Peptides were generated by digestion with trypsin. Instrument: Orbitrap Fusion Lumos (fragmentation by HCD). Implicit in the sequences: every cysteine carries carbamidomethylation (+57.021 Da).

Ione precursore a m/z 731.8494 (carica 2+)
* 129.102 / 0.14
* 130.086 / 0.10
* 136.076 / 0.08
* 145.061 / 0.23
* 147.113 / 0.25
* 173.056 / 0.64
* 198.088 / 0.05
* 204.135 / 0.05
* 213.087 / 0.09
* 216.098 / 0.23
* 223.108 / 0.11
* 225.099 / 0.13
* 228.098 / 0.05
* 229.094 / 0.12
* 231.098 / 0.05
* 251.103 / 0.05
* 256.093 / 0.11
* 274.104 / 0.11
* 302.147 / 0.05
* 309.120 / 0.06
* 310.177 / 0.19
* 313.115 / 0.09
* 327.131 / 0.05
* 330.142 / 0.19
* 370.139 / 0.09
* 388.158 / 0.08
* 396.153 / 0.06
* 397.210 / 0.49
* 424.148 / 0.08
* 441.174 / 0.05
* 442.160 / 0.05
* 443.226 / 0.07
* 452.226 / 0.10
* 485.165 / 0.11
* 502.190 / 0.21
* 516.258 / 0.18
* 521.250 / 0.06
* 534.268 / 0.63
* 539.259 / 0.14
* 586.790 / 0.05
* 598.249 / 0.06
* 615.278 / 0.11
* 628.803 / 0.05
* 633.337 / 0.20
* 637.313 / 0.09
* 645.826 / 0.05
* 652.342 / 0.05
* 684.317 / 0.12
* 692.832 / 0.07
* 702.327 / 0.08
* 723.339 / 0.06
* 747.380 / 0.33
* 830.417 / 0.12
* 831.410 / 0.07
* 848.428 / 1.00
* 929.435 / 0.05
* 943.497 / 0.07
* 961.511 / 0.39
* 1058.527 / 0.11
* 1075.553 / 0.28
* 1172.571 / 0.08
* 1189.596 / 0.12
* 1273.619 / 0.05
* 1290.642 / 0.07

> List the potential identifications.
(carb)-ETNNLTNVHSYK
Estimated probability: 90%

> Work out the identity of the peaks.
ion	m/z
y1	147.113
y2	310.177
y3	397.210
y4	534.268
y5	633.337
y6	747.380
y7	848.428
y8	961.511
y9	1075.553
y10	1189.596
y11	1290.642
y11²⁺	645.826
b1	173.056
b2	274.104
b4	502.190
b5	615.278
b8	929.435
y1-H2O	129.102
y1-NH3	130.086
y4-H2O	516.258
y7-H2O	830.417
y8-H2O	943.497
y9-NH3	1058.527
y10-NH3	1172.571
y10-NH3²⁺	586.790
y11-NH3	1273.619
y11-NH3²⁺	637.313
b2-H2O	256.093
b3-H2O	370.139
b4-NH3	485.165
b5-NH3	598.249
a1	145.061
precursor-NH3²⁺	723.339
int TN-H2O	198.088
int TN	216.098
int SY-CO	223.108
int HS	225.099
int NN	229.094
int SY	251.103
int TNN	330.142
int TNNL	443.226
int TNVH	452.226
Y immonium	136.076

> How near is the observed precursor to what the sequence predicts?
The deviation from the calculated m/z of 731.8497 is -0.4 ppm.

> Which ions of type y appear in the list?
y1, y2, y3, y4, y5, y6, y7, y8, y9, y10 and y11.

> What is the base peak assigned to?
The ion y7 gives the peak at m/z 848.428; it corresponds to the last 7 residues (TNVHSYK), charge 1+.

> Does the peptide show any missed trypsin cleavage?
No site was missed.